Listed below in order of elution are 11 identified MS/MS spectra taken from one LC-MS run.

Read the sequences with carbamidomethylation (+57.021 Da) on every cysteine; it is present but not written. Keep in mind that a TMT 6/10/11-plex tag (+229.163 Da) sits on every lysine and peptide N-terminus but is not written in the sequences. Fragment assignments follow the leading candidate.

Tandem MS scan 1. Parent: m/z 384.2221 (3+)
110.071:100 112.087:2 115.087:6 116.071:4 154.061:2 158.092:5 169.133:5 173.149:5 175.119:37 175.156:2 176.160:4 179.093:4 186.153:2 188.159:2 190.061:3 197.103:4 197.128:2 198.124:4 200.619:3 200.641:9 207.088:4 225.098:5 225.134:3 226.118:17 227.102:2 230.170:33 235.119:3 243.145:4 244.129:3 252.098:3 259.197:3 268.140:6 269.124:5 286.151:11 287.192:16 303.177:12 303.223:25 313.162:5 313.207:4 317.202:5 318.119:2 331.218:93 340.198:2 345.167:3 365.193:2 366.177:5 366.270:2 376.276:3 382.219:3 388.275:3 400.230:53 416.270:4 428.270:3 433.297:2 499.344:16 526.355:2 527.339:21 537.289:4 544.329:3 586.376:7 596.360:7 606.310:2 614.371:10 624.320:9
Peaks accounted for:
H immonium 110.071
R-NH3 immonium 112.087
y1-NH3 158.092
PV-CO internal 169.133
y1 175.119
SH-CO internal 197.103
PV internal 197.128
PQ-CO internal 198.124
y3^2+ 200.619
SH-H2O internal 207.088
SH internal 225.098
PQ internal 226.118
tag ion 230.170
HP internal 235.119
y2-NH3 286.151
y2 303.177
a1 303.223
b1 331.218
y3-H2O 382.219
y3 400.230
b2 428.270
a3 499.344
b3 527.339
y4 537.289
a4 586.376
b4-H2O 596.360
y5-H2O 606.310
b4 614.371
y5 624.320
First choice: TPVSHPQR [confident]
Theoretical neutral mass: 1149.6457 Da
Order not fixed by the main ion series: none

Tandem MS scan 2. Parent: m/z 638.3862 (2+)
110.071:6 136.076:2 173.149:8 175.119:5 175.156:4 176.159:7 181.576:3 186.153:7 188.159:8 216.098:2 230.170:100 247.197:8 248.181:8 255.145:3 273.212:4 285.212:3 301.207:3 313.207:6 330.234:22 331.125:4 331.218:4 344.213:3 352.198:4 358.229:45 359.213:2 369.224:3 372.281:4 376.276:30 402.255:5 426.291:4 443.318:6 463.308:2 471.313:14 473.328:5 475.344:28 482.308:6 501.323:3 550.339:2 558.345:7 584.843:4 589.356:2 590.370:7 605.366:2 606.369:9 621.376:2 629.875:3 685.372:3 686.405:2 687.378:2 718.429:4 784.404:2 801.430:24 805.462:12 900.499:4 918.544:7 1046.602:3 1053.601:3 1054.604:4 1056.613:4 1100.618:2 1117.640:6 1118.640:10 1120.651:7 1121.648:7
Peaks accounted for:
SQ internal 216.098
tag ion 230.170
a1 330.234
SQD internal 331.125
b1 358.229
y1 376.276
a2 443.318
b2 471.313
y2 475.344
b3 558.345
y3 590.370
precursor-NH3^2+ 629.875
b4 686.405
y4 718.429
b5-NH3 784.404
b5 801.430
y5 805.462
b6 900.499
y6 918.544
First choice: QISQDVK [confident]
Theoretical neutral mass: 1274.7600 Da
Order not fixed by the main ion series: none

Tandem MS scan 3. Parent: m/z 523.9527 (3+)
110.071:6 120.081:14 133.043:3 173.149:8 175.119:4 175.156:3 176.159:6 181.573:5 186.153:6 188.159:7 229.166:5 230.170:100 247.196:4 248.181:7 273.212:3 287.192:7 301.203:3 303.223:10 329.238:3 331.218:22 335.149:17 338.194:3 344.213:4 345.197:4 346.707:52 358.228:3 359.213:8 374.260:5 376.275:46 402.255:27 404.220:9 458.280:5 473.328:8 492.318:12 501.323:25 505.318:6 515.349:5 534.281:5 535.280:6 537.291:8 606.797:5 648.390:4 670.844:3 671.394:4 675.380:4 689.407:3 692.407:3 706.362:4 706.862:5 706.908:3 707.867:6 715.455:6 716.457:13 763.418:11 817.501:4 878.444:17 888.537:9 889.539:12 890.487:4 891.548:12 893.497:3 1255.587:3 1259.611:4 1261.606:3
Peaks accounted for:
F immonium 120.081
C(cam) immonium 133.043
tag ion 230.170
a1 303.223
b1 331.218
y3-NH3^2+ 338.194
y3^2+ 346.707
a2 374.260
y1 376.275
b2 402.255
y4^2+ 404.220
a3 473.328
b3 501.323
y2-NH3 515.349
b4 648.390
y3-NH3 675.380
y3 692.407
b5 763.418
b6 878.444
First choice: TAVFDDCRK [confident]
Theoretical neutral mass: 1568.8387 Da
Order not fixed by the main ion series: C7-R8

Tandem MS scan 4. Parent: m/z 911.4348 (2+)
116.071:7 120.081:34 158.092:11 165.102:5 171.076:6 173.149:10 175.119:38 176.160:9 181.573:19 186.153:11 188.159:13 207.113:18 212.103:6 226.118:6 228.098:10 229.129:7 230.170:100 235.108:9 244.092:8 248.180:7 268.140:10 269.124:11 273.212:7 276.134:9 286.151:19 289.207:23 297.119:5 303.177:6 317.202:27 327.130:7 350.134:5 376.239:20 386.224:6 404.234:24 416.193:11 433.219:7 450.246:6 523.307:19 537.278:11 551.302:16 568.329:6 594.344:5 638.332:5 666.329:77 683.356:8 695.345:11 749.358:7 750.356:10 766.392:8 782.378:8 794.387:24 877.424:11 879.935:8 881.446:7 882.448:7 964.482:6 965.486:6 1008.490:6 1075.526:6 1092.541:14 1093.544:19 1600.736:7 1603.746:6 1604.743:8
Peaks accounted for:
F immonium 120.081
y1-NH3 158.092
y1 175.119
SF-CO internal 207.113
tag ion 230.170
SF internal 235.108
DQ internal 244.092
FQ internal 276.134
y2-NH3 286.151
a1 289.207
y2 303.177
b1 317.202
SFD internal 350.134
a2 376.239
b2-H2O 386.224
b2 404.234
y3-NH3 433.219
y3 450.246
a3 523.307
y4 537.278
b3 551.302
a4 638.332
b4 666.329
y6 695.345
a5 766.392
y7 782.378
b5 794.387
b6-CH4SO 877.424
y8 881.446
y8 M+1 882.448
y9-CH4SO 964.482
y9-CH4SO M+1 965.486
y10-CH4SO 1092.541
First choice: SSFDQM[Oxidation]VSGTSFQR [confident]
Theoretical neutral mass: 1820.8566 Da
Order not fixed by the main ion series: G9-T10

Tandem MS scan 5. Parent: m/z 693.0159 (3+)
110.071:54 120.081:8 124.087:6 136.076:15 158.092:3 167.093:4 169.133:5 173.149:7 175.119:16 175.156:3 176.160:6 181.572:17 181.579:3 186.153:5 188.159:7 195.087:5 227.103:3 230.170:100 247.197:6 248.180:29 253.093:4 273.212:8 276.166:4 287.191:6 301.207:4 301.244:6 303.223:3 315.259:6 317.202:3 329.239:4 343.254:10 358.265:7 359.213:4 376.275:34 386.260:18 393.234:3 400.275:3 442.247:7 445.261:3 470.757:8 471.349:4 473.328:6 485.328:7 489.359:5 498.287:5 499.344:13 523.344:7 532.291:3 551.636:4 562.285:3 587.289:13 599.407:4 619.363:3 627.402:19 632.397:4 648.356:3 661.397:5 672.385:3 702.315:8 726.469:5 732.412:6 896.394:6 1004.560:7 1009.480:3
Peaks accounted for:
H immonium 110.071
Y immonium 136.076
y1-NH3 158.092
y1 175.119
tag ion 230.170
b1 287.191
a2 358.265
b2 386.260
a3 471.349
b3 499.344
y6-CH4SO 587.289
a4 599.407
b4 627.402
y7-CH4SO 702.315
b5 726.469
y9-CH4SO 896.394
b7 1004.560
y10-CH4SO 1009.480
First choice: GVIQVYDLGHDGQGM[Oxidation]SR [fairly confident]
Theoretical neutral mass: 2076.0261 Da
Order not fixed by the main ion series: Y6-D7, L8-S16

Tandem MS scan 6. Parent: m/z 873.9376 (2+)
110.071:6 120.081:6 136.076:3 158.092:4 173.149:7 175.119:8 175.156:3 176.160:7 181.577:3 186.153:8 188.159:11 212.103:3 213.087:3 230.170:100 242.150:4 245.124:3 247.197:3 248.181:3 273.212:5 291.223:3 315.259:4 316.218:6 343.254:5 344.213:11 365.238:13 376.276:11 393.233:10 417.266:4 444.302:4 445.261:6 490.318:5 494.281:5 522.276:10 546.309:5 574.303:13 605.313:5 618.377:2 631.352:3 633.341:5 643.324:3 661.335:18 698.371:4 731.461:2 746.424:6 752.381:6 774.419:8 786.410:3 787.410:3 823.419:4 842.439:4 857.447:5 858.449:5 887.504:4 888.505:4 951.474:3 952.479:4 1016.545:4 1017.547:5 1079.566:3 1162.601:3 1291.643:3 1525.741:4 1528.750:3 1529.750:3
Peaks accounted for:
F immonium 120.081
Y immonium 136.076
y1-NH3 158.092
y1 175.119
tag ion 230.170
y2-NH3 245.124
a1 365.238
b1 393.233
a2 494.281
b2 522.276
b3-CH4SO 605.313
y5 631.352
b4-CH4SO 752.381
b5-CH4SO 823.419
y7-H2O 842.439
b6-CH4SO 951.474
First choice: YEM[Oxidation]FAQTLQQSR [fairly confident]
Theoretical neutral mass: 1745.8610 Da
Order not fixed by the main ion series: M3-T7, L8-S11
Probable second peptide in the scan: NTESIIELQNK [z=2] - y1 376.276, b2 445.261, y2 490.318, b3 574.303, y3 618.377, b4 661.335, y4 731.461, b5 774.419, b6 887.504, b7 1016.545

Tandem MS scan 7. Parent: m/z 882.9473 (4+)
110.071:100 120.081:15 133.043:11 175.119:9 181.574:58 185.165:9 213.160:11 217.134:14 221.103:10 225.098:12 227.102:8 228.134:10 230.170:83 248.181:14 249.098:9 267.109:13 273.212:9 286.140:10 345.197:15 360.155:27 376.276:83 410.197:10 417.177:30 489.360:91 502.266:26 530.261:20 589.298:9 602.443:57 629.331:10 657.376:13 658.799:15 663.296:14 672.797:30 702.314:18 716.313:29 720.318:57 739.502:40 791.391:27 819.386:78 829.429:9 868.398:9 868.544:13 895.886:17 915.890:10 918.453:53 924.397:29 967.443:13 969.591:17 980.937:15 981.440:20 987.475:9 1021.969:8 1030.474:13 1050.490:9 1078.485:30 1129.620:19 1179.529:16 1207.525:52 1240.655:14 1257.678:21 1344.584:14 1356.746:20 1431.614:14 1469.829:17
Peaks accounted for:
H immonium 110.071
F immonium 120.081
C(cam) immonium 133.043
IV-CO internal 185.165
IV internal 213.160
HS internal 225.098
VQ internal 228.134
tag ion 230.170
EH-H2O internal 249.098
EH internal 267.109
DGI internal 286.140
b1 345.197
PFD internal 360.155
y1 376.276
PFDG internal 417.177
y2 489.360
PFDGI internal 530.261
y3 602.443
PFDGIV internal 629.331
b4 663.296
b10^2+ 672.797
b11^2+ 716.313
b5 720.318
y4 739.502
a6 791.391
b6 819.386
y5 868.544
b14^2+ 895.886
b7 918.453
b15^2+ 924.397
y6 969.591
b16^2+ 980.937
b16^2+ M+1 981.440
b17^2+ 1030.474
a8 1050.490
b8 1078.485
y7 1129.620
a9 1179.529
b9 1207.525
y8-NH3 1240.655
y8 1257.678
b10 1344.584
y9 1356.746
b11 1431.614
y10 1469.829
First choice: DGTCGVVCEHSPFDGIVLVQCTEHLLK [confident]
Theoretical neutral mass: 3527.7617 Da
Order not fixed by the main ion series: G2-C4, P12-D14

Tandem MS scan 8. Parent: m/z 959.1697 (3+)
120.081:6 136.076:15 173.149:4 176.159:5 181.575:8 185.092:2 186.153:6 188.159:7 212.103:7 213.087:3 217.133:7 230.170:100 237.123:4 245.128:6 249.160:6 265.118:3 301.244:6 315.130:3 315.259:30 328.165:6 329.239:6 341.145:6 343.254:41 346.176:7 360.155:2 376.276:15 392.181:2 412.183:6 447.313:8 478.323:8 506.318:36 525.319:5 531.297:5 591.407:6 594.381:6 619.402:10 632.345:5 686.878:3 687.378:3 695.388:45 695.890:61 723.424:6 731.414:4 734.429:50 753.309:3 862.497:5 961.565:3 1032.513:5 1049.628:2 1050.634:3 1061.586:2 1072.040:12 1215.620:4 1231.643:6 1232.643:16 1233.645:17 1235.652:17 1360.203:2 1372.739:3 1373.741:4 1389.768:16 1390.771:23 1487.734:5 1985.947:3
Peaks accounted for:
F immonium 120.081
Y immonium 136.076
DP-CO internal 185.092
PN internal 212.103
DP internal 213.087
PF-CO internal 217.133
tag ion 230.170
TY-CO internal 237.123
PF internal 245.128
TY internal 265.118
NEA internal 315.130
a1 315.259
PFT-H2O internal 328.165
PNE internal 341.145
b1 343.254
PFT internal 346.176
DPF internal 360.155
y1 376.276
YID internal 392.181
PNEA internal 412.183
y2 447.313
a2 478.323
b2 506.318
y7^2+ 525.319
a3 591.407
y3 594.381
b3 619.402
y10-NH3^2+ 686.878
y10-NH3^2+ M+1 687.378
y10^2+ 695.388
y10^2+ M+1 695.890
y4 723.424
b4 734.429
PFTYED internal 753.309
y5-NH3 862.497
y6-NH3 961.565
y7 1049.628
y7 M+1 1050.634
b7-H2O 1061.586
y10-NH3 1372.739
y10-NH3 M+1 1373.741
y10 1389.768
y10 M+1 1390.771
First choice: IYIDPFTYEDPNEAVREFAK [confident]
Theoretical neutral mass: 2874.4846 Da
Order not fixed by the main ion series: P5-D10, P11-E13, A14-R16

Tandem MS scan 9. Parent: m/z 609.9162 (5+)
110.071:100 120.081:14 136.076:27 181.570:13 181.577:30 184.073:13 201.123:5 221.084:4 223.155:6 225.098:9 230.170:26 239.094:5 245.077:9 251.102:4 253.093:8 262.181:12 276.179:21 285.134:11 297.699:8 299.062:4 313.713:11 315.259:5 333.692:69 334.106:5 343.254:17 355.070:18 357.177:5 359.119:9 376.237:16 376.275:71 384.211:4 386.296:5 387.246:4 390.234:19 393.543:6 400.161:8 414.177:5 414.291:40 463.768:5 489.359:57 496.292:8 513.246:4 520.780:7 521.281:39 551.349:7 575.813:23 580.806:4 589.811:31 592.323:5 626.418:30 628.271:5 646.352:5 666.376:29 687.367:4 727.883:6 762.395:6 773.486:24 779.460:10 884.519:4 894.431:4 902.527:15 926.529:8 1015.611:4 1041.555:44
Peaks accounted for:
H immonium 110.071
F immonium 120.081
Y immonium 136.076
HD-CO internal 225.098
tag ion 230.170
DE internal 245.077
YS internal 251.102
HD internal 253.093
b3^2+ 276.179
FH internal 285.134
y3^2+ 313.713
a1 315.259
b4^2+ 333.692
SMD internal 334.106
b1 343.254
ENL internal 357.177
DEN internal 359.119
y1 376.275
a2 386.296
y4^2+ 387.246
b5^2+ 390.234
b8^3+ 393.543
FDH internal 400.161
EFH internal 414.177
b2 414.291
b6^2+ 463.768
y2 489.359
HDIF internal 513.246
b7^2+ 521.281
b3 551.349
b8-H2O^2+ 580.806
b8^2+ 589.811
y3 626.418
b9^2+ 646.352
b4 666.376
y9^2+ 687.367
b10^2+ 727.883
b11-H2O^2+ 762.395
y4 773.486
b5 779.460
y5-H2O 884.519
b13^2+ 894.431
y5 902.527
b6 926.529
y6 1015.611
b7 1041.555
First choice: IAHDIFDHIYSMDENLEFHIK [confident]
Theoretical neutral mass: 3044.5472 Da
Order not fixed by the main ion series: S11-M12, E14-N15

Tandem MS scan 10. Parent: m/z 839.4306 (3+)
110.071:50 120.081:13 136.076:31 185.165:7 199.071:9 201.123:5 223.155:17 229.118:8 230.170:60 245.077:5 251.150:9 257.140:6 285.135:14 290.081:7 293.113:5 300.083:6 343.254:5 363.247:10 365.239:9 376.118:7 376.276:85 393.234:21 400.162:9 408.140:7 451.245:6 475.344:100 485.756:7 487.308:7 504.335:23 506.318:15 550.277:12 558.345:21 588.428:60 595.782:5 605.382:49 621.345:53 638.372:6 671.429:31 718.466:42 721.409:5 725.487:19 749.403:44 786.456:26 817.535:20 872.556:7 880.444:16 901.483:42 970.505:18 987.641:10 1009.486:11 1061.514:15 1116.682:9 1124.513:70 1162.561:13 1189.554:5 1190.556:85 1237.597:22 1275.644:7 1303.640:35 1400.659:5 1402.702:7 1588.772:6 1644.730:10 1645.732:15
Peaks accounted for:
H immonium 110.071
F immonium 120.081
Y immonium 136.076
LD-CO internal 201.123
HI-CO internal 223.155
LD internal 229.118
tag ion 230.170
ED internal 245.077
HI internal 251.150
FH-CO internal 257.140
FH internal 285.135
YE internal 293.113
y4^2+ 363.247
a1 365.239
MED internal 376.118
y1 376.276
b1 393.234
DFH internal 400.162
YED internal 408.140
y2 475.344
b2 506.318
y3 588.428
b3 621.345
a4 721.409
y4 725.487
b4 749.403
y5 872.556
b5 880.444
b6 1009.486
b7 1124.513
b8 1237.597
b9 1400.659
b11 1644.730
b11 M+1 1645.732
First choice: YLDQMEDLYEDFHIVK [confident]
Theoretical neutral mass: 2515.2711 Da
Order not fixed by the main ion series: E10-D11

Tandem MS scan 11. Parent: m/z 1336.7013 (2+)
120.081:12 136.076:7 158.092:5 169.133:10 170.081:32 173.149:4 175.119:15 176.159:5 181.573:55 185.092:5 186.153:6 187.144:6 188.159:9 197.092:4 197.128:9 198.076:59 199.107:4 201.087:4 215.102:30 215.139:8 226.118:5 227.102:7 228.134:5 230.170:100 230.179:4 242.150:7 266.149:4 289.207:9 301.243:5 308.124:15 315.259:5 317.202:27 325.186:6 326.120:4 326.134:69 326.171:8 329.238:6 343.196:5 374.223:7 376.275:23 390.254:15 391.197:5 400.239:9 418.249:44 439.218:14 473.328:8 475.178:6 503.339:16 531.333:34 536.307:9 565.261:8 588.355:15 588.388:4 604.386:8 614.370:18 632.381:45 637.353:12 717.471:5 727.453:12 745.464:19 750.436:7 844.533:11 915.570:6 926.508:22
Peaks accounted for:
F immonium 120.081
Y immonium 136.076
y1-NH3 158.092
y1 175.119
tag ion 230.170
a1 289.207
b1 317.202
QLT-H2O internal 325.186
QLT internal 343.196
a2 390.254
YVQ internal 391.197
b2-H2O 400.239
b2 418.249
a3 503.339
b3 531.333
a4 604.386
b4-H2O 614.370
b4 632.381
a5 717.471
b5-H2O 727.453
b5 745.464
b6 844.533
b7 915.570
y7 926.508
First choice: STITIVAEEVSGTNDYVQLTFR [fairly confident]
Theoretical neutral mass: 2671.3908 Da
Order not fixed by the main ion series: E8-D15, Y16-F21

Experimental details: Derived from Mus musculus. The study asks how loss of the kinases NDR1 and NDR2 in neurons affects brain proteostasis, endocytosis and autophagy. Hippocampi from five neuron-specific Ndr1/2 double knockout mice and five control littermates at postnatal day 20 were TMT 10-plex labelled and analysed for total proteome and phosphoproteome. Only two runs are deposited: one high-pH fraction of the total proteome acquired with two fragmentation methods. Sample conditions: strain: C57BL/6J background; material: hippocampus; time: postnatal day 20; extract: total proteome (phospho-enrichment flow-through), high-pH reversed-phase fraction; tmt mix: 5 control and 5 Ndr1/2 double knockout hippocampi; fraction: high-pH fraction 4. For digestion, trypsin was used. Acquisition details: instrument Orbitrap Eclipse, fragmentation HCD.